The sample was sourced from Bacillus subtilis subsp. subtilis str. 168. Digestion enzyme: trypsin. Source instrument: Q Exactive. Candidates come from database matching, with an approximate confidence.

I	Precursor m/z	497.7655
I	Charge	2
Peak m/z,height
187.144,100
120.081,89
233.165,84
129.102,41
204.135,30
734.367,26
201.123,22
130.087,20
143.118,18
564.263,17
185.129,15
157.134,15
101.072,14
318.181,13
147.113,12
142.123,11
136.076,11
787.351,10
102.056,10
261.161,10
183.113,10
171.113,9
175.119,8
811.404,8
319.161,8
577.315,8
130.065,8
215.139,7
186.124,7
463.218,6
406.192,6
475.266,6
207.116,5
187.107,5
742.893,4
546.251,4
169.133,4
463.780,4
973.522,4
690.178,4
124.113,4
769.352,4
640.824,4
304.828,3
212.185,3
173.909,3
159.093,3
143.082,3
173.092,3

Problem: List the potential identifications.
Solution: FIGITGSN[Deamidated]GK, probability 0.99

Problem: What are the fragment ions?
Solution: 120.08 immonium F; 129.10 y(1)-H2O; 130.09 y(1)-NH3; 143.12 int(IG-CO); 147.11 y(1); 171.11 int(IG); 186.12 y(2)-H2O; 187.11 y(2)-NH3; 187.14 int(IT-CO); 204.14 y(2); 215.14 int(IT); 233.17 a(2); 261.16 b(2); 318.18 b(3); 319.16 y(3); 406.19 y(4); 463.22 y(5); 546.25 y(6)-H2O; 564.26 y(6); 734.37 y(8)

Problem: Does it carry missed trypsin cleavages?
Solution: Zero missed sites.

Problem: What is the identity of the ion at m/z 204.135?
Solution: m/z 204.135 is due to y(2), that is, the last 2 residues (GK), charge 1+.

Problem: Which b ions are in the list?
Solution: b2 and b3.